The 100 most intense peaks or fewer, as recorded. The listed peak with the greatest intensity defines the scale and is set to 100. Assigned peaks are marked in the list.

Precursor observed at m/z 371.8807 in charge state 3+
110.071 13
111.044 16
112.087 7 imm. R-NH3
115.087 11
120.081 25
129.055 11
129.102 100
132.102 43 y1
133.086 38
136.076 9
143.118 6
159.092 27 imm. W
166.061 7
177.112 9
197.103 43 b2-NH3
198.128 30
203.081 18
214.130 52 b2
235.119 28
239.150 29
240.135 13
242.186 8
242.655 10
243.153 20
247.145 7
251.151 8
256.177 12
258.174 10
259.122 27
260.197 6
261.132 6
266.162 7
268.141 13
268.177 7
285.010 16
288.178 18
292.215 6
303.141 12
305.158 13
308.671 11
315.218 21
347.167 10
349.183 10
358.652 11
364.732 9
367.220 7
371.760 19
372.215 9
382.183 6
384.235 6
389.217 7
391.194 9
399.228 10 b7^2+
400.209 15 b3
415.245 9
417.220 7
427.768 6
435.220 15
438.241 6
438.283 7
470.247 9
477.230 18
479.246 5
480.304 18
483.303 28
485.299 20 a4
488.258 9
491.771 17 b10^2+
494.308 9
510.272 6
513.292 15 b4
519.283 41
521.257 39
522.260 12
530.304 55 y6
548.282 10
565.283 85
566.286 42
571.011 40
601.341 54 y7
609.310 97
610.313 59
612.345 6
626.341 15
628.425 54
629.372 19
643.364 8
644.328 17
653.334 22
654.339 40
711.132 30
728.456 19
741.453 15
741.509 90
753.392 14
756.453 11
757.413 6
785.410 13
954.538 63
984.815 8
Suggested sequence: GRWLAGRAGGL
Match confidence: very high
Modified residues: none; Elemental formula: C49H80N18O12; Theoretical neutral mass: 1112.6203 Da; Precursor error: -0.0 ppm; Explained intensity: 17%; Backbone bonds with an ion: 6 of 10; Protein's organism: Homo sapiens

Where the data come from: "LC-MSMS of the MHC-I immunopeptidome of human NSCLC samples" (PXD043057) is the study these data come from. Organism(s): Homo sapiens. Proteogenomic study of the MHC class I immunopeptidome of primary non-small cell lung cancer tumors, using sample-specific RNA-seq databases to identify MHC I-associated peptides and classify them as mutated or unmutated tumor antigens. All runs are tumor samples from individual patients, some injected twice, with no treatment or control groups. Sample details: material: lung tumor tissue; clinical group: non-small cell lung carcinoma; extract: MHC class I immunoprecipitation (W6/32), eluted peptides. These peptides were analyzed without prior protease digestion. Instrument of acquisition: orbitrap.